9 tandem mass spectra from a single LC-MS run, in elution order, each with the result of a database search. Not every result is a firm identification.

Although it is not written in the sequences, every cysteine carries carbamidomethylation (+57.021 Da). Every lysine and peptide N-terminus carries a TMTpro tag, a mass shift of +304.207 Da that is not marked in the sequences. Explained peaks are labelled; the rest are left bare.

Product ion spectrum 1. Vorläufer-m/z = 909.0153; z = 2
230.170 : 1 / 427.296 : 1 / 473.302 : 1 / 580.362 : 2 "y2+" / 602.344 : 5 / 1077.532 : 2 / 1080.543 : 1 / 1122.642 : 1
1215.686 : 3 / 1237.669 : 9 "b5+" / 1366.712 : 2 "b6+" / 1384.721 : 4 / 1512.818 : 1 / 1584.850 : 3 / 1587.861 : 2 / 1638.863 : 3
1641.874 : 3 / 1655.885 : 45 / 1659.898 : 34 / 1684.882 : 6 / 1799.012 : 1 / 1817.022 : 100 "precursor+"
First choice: YKAEDEK and a sodium ion in place of a proton (+21.982 Da), position not fixed by the fragments - uncertain

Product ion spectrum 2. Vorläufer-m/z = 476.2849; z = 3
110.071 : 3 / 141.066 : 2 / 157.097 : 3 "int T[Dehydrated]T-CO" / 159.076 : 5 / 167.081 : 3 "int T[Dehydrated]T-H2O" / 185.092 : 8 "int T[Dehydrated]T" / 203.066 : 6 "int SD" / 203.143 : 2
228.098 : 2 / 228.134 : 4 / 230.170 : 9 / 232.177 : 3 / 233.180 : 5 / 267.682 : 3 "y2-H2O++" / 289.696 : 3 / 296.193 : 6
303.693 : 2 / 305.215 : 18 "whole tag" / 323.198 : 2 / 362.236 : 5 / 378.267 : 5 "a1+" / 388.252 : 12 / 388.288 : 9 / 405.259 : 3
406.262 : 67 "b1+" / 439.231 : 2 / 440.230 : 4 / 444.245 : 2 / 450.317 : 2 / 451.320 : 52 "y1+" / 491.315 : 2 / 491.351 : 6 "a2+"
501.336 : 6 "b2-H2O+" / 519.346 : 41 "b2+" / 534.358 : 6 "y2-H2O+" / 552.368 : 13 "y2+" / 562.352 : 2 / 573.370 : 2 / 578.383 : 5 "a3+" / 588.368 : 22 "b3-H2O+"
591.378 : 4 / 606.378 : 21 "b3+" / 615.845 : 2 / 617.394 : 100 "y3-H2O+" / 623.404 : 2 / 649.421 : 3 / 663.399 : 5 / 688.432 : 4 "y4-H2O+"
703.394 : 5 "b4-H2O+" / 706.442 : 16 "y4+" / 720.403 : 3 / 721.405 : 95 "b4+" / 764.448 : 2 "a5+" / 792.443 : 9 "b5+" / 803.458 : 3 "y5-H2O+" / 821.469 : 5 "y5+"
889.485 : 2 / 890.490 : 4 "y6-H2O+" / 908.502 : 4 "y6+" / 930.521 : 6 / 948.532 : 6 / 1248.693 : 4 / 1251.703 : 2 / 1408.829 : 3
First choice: TLSDAT[Dehydrated]TK - favoured; TLSDATT[Dehydrated]K - outside chance

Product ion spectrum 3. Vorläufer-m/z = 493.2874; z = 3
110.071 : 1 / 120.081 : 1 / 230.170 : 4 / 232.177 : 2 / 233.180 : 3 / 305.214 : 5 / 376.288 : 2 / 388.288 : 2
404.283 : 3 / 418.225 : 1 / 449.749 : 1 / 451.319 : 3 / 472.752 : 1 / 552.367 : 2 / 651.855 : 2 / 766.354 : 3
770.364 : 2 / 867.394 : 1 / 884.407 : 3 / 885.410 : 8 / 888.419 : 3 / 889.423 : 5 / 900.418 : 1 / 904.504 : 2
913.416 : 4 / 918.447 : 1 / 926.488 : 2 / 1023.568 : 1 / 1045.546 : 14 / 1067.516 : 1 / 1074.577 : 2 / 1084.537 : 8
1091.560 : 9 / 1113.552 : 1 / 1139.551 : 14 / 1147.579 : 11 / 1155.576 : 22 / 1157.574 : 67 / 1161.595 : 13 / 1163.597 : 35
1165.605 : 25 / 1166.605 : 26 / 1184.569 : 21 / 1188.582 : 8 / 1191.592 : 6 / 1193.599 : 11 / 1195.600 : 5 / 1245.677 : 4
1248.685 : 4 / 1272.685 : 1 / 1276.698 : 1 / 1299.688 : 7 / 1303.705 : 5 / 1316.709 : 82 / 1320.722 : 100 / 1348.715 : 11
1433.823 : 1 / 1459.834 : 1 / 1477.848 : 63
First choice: no confident match

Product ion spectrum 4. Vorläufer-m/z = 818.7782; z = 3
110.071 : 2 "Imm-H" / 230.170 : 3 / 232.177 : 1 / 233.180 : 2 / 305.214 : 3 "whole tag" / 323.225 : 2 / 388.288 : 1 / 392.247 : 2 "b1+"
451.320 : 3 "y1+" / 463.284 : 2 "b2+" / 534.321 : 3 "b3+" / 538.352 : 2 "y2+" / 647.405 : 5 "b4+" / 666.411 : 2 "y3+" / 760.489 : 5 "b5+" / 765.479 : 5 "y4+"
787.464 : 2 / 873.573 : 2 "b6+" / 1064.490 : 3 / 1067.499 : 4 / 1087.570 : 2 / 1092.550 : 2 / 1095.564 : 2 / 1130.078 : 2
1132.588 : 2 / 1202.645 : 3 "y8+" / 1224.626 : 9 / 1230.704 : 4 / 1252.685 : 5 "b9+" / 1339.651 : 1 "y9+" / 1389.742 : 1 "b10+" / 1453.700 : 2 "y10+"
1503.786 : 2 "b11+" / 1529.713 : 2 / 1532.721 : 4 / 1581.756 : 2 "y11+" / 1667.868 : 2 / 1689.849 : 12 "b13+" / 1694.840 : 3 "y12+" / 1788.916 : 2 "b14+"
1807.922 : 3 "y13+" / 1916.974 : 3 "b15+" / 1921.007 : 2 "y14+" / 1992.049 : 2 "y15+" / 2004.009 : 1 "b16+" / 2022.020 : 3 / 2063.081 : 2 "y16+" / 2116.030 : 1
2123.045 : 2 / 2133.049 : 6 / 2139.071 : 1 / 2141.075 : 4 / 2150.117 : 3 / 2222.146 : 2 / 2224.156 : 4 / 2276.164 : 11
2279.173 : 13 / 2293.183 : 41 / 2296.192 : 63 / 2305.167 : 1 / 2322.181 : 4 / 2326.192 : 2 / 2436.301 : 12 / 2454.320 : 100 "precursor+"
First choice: SAALLLQNDHNADVQSK with a sodium ion in place of a proton (+21.982 Da) (unlocalised) - probable

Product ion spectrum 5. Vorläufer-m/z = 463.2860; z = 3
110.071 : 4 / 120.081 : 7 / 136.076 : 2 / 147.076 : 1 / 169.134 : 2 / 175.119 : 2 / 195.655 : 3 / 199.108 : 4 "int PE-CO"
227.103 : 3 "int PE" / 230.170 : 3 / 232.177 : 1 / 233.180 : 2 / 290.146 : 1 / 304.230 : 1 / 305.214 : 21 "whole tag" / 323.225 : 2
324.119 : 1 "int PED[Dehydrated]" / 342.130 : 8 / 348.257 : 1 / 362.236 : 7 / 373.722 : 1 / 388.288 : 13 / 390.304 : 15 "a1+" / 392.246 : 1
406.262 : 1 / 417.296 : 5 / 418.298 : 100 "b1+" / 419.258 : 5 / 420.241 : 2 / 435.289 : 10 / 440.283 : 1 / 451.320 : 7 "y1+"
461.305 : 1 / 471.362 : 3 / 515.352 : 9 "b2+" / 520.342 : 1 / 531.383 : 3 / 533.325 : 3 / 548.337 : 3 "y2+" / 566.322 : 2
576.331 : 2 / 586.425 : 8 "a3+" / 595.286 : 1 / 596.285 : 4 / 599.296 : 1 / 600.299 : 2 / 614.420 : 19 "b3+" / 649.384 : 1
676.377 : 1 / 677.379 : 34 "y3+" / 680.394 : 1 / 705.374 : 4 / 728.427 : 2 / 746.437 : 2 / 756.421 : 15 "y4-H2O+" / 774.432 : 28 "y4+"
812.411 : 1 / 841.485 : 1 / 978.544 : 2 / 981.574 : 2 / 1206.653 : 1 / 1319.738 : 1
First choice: IPVPED[Dehydrated]K - favoured; IPVPE[Dehydrated]DK - outside chance

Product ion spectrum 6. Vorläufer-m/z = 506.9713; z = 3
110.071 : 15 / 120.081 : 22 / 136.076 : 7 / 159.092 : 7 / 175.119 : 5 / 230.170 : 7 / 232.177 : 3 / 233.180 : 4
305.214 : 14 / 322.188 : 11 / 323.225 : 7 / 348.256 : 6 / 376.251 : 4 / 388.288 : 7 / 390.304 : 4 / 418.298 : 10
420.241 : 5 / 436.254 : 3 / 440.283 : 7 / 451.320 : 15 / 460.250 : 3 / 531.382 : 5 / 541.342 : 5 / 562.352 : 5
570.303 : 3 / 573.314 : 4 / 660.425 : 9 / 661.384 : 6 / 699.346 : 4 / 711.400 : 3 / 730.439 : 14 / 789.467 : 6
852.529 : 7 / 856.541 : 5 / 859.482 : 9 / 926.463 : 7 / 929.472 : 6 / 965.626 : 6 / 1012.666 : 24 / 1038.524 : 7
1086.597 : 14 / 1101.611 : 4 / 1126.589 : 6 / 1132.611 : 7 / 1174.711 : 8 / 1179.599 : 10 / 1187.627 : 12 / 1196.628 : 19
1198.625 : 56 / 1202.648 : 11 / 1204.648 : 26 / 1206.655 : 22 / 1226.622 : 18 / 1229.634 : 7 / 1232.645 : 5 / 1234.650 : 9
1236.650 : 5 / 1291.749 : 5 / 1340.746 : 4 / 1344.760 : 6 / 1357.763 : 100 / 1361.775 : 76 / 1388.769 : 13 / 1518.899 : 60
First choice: no peptide assigned

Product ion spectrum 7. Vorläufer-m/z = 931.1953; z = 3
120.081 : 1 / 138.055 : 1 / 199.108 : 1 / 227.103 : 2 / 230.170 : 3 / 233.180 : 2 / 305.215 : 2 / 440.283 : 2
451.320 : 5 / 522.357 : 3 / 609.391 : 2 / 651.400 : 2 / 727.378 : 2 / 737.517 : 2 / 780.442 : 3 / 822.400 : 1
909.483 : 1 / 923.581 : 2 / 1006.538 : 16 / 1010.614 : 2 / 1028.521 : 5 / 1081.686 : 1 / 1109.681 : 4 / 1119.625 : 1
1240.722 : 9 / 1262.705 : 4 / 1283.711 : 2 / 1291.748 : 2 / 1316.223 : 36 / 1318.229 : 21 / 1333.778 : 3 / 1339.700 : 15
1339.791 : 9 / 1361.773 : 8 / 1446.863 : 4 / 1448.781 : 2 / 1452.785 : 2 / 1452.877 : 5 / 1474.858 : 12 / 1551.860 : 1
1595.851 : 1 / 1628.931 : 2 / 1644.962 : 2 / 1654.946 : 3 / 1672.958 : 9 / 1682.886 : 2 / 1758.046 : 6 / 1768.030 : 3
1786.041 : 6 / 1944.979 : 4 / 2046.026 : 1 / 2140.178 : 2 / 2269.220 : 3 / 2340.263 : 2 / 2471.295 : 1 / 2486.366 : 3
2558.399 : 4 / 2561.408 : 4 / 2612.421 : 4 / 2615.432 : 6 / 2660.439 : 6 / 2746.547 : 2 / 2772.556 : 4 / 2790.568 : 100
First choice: no confident match

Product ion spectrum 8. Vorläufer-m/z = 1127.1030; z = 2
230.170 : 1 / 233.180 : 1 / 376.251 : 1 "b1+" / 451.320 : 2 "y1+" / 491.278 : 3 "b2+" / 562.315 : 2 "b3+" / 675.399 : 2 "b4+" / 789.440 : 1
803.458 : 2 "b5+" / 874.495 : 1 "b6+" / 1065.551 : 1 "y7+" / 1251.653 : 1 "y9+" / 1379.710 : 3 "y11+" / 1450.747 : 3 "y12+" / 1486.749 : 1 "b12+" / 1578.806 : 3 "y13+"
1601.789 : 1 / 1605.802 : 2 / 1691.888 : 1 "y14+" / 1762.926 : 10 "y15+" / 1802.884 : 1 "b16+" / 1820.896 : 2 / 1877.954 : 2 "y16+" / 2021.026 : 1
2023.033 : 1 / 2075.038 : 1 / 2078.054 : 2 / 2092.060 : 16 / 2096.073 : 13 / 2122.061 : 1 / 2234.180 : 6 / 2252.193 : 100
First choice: ADALQAGASVFESSAAK and a sodium ion in place of a proton (+21.982 Da), position not fixed by the fragments - probable

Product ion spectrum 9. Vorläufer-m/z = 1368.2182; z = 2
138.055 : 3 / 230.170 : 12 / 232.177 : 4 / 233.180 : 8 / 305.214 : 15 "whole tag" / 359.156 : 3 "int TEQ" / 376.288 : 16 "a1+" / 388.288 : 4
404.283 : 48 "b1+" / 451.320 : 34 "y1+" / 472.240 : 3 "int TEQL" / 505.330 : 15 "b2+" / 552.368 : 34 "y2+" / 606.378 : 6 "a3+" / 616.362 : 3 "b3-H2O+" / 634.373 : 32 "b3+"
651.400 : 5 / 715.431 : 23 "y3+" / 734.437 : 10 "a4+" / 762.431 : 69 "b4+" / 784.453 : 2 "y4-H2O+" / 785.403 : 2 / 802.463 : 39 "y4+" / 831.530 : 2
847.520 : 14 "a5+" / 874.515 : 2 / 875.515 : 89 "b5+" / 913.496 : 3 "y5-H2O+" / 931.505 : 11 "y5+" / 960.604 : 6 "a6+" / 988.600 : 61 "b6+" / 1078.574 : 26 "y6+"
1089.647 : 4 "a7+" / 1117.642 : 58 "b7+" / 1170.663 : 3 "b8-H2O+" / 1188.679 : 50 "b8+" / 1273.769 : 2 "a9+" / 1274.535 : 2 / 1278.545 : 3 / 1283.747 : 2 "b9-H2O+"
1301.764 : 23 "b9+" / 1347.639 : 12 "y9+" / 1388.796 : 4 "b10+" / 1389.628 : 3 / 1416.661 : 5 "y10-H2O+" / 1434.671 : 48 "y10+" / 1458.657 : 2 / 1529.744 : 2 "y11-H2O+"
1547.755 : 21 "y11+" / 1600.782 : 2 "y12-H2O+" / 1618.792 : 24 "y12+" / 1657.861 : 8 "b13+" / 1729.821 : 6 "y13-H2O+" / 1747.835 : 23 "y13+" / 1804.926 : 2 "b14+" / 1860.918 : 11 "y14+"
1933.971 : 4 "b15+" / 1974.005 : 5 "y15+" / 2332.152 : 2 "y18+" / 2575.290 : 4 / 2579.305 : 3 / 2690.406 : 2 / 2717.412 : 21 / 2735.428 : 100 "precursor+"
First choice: VTEQLIEAISN[Ammonia-loss]GDFESYTK - favoured

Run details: The sample derives from Rattus norvegicus. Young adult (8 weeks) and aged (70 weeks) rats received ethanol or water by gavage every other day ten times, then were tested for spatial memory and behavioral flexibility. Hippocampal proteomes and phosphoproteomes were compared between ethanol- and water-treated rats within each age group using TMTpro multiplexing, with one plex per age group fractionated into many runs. Recorded for this sample: material: hippocampus; time: aged (70 weeks old at start); tmt mix: ethanol gavage and water gavage rats; fraction: 4. Peptides were generated by digestion with trypsin. Mass spectrometer: Q Exactive HF.